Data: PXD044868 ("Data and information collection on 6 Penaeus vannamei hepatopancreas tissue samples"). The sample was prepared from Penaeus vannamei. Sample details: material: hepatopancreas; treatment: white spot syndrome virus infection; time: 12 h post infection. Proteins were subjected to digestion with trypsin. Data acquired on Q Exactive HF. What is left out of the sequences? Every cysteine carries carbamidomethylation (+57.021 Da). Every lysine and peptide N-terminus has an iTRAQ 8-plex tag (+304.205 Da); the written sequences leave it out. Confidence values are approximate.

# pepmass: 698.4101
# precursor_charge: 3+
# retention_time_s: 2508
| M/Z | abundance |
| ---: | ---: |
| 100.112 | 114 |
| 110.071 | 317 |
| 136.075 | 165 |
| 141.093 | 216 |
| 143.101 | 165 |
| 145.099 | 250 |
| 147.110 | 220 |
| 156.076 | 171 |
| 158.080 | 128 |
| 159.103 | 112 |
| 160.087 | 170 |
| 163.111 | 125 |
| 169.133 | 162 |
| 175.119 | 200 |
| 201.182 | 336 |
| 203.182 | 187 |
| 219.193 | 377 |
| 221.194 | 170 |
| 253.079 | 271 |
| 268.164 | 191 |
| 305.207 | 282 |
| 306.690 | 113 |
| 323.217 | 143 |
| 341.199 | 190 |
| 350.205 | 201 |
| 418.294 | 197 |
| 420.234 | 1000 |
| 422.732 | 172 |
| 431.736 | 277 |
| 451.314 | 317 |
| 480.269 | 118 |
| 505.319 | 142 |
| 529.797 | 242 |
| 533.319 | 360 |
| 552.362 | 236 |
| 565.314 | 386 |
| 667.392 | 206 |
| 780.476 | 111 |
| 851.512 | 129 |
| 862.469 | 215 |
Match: IGHSYPVAIALDTK
Chance of being right: 99%
Other contenders: none
Modifications: only the fixed ones; Chemical formula: C82[13C]14H157N23[15N]2O26; Calculated mass: 2092.2142 Da; Intensity explained: 42%; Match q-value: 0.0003
Fragment matches: 110.071 -> immonium H; 136.075 -> immonium Y; 268.164 -> int. PVA; 306.690 -> b3++; 341.199 -> b4-H2O++; 350.205 -> b4++; 418.294 -> b1; 422.732 -> b5-H2O++; 431.736 -> b5++; 451.314 -> y1; 480.269 -> b6++; 529.797 -> b7++; 552.362 -> y2; 565.314 -> b8++; 667.392 -> y3; 780.476 -> y4; 851.512 -> y5; 862.469 -> b5